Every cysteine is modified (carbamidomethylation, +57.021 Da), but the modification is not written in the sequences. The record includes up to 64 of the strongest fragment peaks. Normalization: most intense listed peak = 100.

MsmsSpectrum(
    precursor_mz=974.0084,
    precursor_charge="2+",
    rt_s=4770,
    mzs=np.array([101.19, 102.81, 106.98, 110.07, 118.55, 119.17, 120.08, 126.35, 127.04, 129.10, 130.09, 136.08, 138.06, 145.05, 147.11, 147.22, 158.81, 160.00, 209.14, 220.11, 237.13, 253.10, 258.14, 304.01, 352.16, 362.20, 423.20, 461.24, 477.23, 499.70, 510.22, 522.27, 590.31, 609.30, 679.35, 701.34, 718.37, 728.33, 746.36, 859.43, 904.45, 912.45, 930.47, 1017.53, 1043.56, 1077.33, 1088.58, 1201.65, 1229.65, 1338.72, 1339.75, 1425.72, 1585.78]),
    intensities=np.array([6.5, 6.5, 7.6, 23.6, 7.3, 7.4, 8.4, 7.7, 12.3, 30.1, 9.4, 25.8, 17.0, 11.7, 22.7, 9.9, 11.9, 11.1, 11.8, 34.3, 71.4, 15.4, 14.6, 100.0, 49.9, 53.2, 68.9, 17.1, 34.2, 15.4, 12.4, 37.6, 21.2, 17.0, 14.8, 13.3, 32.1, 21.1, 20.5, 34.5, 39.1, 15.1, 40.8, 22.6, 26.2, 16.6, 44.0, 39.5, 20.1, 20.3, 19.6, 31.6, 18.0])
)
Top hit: VHDAVSHIALWQIN[+0.9840]SQK (confidence 99%)
Modified residues: deamidation on N14
Chemical formula: C87H135N25O26
Monoisotopic mass: 1946.0010 Da
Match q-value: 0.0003
Protein: Carbon starvation protein A (cstA, A0AAI8QGU2)
Protein positions: 613-629
Protein's organism: Helicobacter cinaedi
Residues the ladder does not order: V1-H2, S15-Q16
Fragment matches: immonium H (110.07), y1-H2O (129.10), y1-NH3 (130.09), y1 (147.11), a2 (209.14), b2 (237.13), y2-NH3 (258.14), b3 (352.16), y3 (362.20), b4 (423.20), y4 (477.23), b5 (522.27), y5 (590.31), b6 (609.30), b12^2 (679.35), y6-NH3 (701.34), y6 (718.37), b7-H2O (728.33), b7 (746.36), b8 (859.43), y7 (904.45), b9 (930.47), y8 (1017.53), b10 (1043.56), y9 (1088.58), y10 (1201.65), b11 (1229.65), y11 (1338.72), y12 (1425.72)

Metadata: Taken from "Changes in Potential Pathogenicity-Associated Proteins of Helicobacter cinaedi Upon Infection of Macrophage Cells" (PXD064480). Origin (species): Helicobacter cinaedi CCUG 18818 = ATCC BAA-847. Conditions of this sample: strain: ATCC BAA-847. The proteins underwent trypsin digestion. Instrument of acquisition: Q Exactive HF.